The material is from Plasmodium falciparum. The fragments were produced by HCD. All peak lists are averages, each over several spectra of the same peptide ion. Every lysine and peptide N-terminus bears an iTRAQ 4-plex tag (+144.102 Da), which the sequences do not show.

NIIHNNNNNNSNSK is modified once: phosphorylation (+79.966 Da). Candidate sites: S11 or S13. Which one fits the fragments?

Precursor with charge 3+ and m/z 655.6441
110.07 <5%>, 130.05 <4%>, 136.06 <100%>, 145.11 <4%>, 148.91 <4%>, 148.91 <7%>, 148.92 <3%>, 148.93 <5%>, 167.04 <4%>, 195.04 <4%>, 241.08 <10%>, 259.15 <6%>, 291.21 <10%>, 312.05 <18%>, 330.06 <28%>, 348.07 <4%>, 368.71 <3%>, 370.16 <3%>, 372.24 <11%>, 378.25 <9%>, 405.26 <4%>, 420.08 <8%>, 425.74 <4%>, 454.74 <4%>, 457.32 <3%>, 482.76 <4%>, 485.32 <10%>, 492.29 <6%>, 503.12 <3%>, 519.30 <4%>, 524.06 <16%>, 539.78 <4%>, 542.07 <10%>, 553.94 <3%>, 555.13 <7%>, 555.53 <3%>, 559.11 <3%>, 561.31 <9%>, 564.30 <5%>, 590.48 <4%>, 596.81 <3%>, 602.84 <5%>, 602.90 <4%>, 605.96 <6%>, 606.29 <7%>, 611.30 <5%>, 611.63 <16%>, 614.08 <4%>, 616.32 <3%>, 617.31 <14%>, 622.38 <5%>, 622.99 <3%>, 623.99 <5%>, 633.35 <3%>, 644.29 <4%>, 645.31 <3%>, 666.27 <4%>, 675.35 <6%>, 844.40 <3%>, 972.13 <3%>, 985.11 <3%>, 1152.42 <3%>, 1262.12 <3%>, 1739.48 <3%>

S11 bears the modification, and the peptide is NIIHNNNNNNS[Phospho]NSK. Placement on S11 fits y2 at 378.25 and y3 at 492.29; placement on S13 does not.

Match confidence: 0.99
Fragment annotation: 291.21 y1; 378.25 y2; 492.29 y3; 259.15 b1; 372.24 b2; 485.32 b3; 622.38 b4; 368.71 b5^2; 425.74 b6^2; 482.76 b7^2; 539.78 b8^2; 596.81 b9^2; 561.31 y4-98; 675.35 y5-98; 645.31 b10-17^2; 457.32 a3; 622.99 precursor-98^3; 110.07 imm H; 145.11 tag ion